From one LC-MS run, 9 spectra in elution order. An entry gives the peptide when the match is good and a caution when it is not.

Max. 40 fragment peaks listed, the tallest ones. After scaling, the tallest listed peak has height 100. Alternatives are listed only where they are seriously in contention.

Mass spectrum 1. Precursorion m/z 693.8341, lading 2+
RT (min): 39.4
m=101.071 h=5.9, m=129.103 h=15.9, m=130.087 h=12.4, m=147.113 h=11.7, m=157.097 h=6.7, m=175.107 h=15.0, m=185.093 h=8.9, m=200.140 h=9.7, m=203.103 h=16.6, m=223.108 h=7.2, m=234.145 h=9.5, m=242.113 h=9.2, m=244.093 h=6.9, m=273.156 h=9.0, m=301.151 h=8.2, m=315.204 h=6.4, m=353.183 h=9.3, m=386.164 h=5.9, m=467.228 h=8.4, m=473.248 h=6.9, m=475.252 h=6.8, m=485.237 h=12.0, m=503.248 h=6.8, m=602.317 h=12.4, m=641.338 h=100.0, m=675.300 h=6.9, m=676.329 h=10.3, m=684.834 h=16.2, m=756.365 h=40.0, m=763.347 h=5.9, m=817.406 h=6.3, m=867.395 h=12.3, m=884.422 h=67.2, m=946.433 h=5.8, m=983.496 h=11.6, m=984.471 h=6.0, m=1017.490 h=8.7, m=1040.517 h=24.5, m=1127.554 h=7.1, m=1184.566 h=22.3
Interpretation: TTGSGVQDPASGGPR (99%)
Modified residues: none; Elemental formula: C55H91N19O23; Cleavages seen: 8 of 14; Protein match: Calcium homeostasis endoplasmic reticulum protein (CHERP, A0A8V1AEL1); Organism: Gallus gallus
Fragment ions: y5 473.248, y7 641.338, y8 756.365, y9 884.422, y10 983.496, y11 1040.517, y12 1127.554, y13 1184.566, b2 203.103, b6 503.248, y9-NH3 867.395, b2-H2O 185.093, b3-H2O 242.113, b5-H2O 386.164, b6-H2O 485.237, a2 175.107, a6 475.252, precursor-H2O(2+) 684.834, GV-CO internal 129.103, GV internal 157.097, QD internal 244.093, GSGV internal 301.151, PASGGP internal 467.228, immonium Q 101.071

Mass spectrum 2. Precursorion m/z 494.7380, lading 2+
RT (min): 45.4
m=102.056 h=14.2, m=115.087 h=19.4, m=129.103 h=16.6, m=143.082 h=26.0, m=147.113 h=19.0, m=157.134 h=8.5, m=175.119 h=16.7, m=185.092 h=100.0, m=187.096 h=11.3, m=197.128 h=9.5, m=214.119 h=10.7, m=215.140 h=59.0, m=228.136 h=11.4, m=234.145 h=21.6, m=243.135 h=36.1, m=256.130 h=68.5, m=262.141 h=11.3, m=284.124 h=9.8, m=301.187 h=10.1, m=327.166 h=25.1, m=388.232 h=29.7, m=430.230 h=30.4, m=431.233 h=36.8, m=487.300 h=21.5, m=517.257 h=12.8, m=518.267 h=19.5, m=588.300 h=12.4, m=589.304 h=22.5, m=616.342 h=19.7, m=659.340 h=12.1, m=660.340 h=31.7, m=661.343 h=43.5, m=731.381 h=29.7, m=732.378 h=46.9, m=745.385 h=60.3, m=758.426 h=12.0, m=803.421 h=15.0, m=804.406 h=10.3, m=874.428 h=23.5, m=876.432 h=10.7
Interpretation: DDGDAQVLR (50%)
Fragment ions: y1 175.119, y7 758.426

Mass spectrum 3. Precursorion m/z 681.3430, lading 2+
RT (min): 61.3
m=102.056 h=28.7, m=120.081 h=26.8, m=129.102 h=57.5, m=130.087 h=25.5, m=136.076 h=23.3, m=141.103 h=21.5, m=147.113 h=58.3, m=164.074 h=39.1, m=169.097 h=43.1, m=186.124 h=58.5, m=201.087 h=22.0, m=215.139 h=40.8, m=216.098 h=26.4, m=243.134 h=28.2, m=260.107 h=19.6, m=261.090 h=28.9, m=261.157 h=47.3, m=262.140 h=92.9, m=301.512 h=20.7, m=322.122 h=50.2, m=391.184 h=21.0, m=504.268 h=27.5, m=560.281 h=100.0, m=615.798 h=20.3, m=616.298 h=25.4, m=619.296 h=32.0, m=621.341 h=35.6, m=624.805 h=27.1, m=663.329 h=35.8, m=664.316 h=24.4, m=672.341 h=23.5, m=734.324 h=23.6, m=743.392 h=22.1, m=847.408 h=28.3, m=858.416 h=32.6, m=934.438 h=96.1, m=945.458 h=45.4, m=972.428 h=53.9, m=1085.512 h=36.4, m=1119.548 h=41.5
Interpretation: LEK[Carbamidomethyl]SIDDLEDK (75%)
Fragment ions: y1 147.113, y2 262.140, y3 391.184, y4 504.268, y5 619.296, y6 734.324, y7 847.408, y8 934.438, y9 1119.548, y9(2+) 560.281, y10(2+) 624.805, b2 243.134, b6 743.392, b7 858.416, y1-H2O 129.102, y1-NH3 130.087, y10-H2O(2+) 615.798, y10-NH3(2+) 616.298, a2 215.139, precursor-H2O(2+) 672.341, immonium E 102.056

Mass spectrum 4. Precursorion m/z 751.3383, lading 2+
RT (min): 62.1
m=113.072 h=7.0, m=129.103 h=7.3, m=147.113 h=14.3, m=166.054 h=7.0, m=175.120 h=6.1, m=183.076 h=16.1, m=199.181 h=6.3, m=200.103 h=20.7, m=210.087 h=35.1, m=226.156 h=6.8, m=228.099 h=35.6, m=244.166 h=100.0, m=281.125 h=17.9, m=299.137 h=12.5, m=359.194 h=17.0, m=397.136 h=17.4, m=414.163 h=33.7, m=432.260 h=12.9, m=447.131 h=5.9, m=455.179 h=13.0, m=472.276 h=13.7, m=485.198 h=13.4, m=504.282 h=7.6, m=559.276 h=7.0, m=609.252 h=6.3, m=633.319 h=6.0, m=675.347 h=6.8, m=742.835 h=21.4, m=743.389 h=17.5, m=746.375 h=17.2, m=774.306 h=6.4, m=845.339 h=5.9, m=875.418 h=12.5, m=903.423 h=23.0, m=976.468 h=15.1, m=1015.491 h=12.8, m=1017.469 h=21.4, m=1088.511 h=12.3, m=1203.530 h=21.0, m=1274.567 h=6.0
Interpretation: [Delta:H(2)C(2)]-NSADANC[Carbamidomethyl]GDVIDPK (85%)
Modified residues: an acetaldehyde adduct on the N-terminus and carbamidomethylation on C7; Cleavages seen: 10 of 13
Fragment ions: y1 147.113, y2 244.166, y3 359.194, y4 472.276, y7 743.389, y8 903.423, y9 1017.469, y10 1088.511, y11 1203.530, y12 1274.567, b2 228.099, b3 299.137, b4 414.163, b5 485.198, y1-H2O 129.103, y2-H2O 226.156, b2-H2O 210.087, b3-H2O 281.125, b4-NH3 397.136, a1 113.072, a2 200.103, NC[Carbamidomethyl]GD internal 447.131

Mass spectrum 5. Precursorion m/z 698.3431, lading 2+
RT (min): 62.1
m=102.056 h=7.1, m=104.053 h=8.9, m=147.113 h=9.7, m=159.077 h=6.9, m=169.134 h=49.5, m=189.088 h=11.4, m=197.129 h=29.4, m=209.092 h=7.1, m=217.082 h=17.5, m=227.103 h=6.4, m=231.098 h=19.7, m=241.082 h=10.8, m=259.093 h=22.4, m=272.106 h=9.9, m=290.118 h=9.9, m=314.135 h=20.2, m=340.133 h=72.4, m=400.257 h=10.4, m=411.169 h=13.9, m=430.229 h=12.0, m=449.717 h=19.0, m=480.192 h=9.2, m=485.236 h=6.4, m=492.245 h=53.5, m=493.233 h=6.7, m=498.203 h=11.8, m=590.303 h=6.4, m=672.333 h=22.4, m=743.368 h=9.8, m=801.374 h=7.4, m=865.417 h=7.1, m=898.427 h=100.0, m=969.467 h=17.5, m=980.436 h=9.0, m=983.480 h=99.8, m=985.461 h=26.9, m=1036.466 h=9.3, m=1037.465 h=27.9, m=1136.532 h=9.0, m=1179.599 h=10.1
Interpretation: SEPVPE[Methyl]NNDGPVK (85%)
Modified residues: methylation on E6; Elemental formula: C59H94N16O23; Cleavages seen: 6 of 12
Fragment ions: y1 147.113, y4 400.257, y7 743.368, y9 983.480, y9(2+) 492.245, y11 1179.599, y11(2+) 590.303, b2 217.082, b3 314.135, a2 189.088, immonium E 102.056

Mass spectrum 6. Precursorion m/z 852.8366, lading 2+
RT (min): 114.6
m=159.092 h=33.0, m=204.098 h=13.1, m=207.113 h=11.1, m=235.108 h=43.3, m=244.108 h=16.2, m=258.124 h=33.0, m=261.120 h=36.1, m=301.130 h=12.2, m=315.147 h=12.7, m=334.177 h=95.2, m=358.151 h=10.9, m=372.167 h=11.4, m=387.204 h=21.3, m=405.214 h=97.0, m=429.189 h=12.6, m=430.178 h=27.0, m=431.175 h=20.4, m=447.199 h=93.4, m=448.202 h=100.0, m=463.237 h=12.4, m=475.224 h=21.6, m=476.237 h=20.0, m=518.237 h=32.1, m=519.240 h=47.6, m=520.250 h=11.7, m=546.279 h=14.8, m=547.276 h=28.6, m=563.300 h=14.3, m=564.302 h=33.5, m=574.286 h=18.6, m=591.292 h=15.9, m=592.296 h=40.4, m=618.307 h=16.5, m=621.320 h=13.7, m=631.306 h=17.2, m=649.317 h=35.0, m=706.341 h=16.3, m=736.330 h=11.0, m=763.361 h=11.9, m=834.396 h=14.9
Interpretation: MGPGGMGM[Oxidation]EGMGFGMNK (20%); else MGPGGMGMEGMGFGM[Oxidation]NK (15%); else MGPGGM[Oxidation]GMEGMGFGMNK (15%); else MGPGGMGMEGM[Oxidation]GFGMNK (10%)
Fragment ions for the first candidate: a3 258.124

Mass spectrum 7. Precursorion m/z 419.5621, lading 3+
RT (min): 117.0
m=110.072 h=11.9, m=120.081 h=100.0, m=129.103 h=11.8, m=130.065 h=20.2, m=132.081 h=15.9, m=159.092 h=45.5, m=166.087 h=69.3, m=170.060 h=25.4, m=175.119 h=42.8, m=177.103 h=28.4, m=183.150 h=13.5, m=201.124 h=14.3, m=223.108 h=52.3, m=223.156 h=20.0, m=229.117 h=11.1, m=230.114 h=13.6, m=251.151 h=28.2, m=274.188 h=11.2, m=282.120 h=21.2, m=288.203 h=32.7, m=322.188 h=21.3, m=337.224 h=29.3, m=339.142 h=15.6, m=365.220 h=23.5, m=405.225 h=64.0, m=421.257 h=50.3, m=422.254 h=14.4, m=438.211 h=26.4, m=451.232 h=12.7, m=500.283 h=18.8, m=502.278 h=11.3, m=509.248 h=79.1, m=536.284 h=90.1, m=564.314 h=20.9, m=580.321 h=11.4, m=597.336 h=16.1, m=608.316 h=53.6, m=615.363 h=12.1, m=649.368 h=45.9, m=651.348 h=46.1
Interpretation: SH[Carbamidomethyl]GVAVLDFVR (60%); else [Carbamidomethyl]-SHGVAVLDFVR (15%)
Fragment ions for the first candidate: y1 175.119, y2 274.188, y3 421.257, y4 536.284, y5 649.368, b2 282.120, b3 339.142, b4 438.211, b5 509.248, b6 608.316, a6 580.321, LD-CO internal 201.124, LD internal 229.117, immonium H 110.072, immonium F 120.081

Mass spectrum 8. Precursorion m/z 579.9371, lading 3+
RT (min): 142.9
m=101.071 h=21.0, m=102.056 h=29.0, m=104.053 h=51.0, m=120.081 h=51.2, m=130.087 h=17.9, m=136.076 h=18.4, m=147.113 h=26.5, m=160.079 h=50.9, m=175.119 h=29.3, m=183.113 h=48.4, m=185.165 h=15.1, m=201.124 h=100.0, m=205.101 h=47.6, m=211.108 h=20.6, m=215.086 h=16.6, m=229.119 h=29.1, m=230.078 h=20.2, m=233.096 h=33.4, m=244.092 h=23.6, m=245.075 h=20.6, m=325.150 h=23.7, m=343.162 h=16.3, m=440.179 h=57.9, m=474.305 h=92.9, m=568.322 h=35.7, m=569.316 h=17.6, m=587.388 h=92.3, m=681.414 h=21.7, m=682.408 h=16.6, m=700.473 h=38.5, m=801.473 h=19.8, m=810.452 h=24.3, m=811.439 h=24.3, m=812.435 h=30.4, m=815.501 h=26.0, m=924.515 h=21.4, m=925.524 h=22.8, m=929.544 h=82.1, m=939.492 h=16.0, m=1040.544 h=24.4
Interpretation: MTMEGFTEEIGNHLK via the M+1 peak (99%)
Modified residues: none; Elemental formula: C74H117N19O25S2; Cleavages seen: 7 of 14; Protein match: plus-end-directed kinesin ATPase (KIF1B, A0A3Q2UDS2); Organism: Gallus gallus
Fragment ions: y1 147.113, y5 568.322, y6 681.414, y7 810.452, y8 939.492, y9 1040.544, b2 233.096, y1-NH3 130.087, b2-H2O 215.086, a2 205.101, immonium E 102.056, immonium M 104.053, immonium F 120.081

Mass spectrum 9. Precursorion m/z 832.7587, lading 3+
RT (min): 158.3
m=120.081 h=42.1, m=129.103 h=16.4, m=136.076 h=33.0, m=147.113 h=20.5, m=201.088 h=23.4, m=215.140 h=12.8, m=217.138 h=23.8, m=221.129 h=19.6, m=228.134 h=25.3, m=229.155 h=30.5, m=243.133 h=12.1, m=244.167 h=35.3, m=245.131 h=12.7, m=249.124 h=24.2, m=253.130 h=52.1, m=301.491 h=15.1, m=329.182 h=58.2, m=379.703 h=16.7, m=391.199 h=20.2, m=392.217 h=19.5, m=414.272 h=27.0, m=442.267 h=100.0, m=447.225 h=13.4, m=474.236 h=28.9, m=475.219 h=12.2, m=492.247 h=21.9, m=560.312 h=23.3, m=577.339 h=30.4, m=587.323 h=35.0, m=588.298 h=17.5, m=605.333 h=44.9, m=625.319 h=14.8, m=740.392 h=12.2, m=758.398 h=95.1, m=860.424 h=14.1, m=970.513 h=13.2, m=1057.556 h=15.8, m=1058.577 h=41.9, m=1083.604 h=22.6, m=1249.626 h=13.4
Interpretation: EAGGANNFKKLHHITSGELTESR (30%); else AELPPPYTAIASPDASGVPVINC[Carbamidomethyl]R via the M+1 peak (10%)
Fragment ions for the first candidate: y3 391.199, y4 492.247, y5 605.333, y13(2+) 740.392, b2 201.088, y2-NH3 245.131, y4-H2O 474.236, y4-NH3 475.219, y5-H2O 587.323, y8-H2O 860.424, immonium F 120.081

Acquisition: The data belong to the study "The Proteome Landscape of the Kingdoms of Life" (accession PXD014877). Conditions of this sample: organism: Gallus gallus; fraction: high-pH fraction 7. Protease: trypsin. Instrument: Q Exactive; fragmentation: HCD.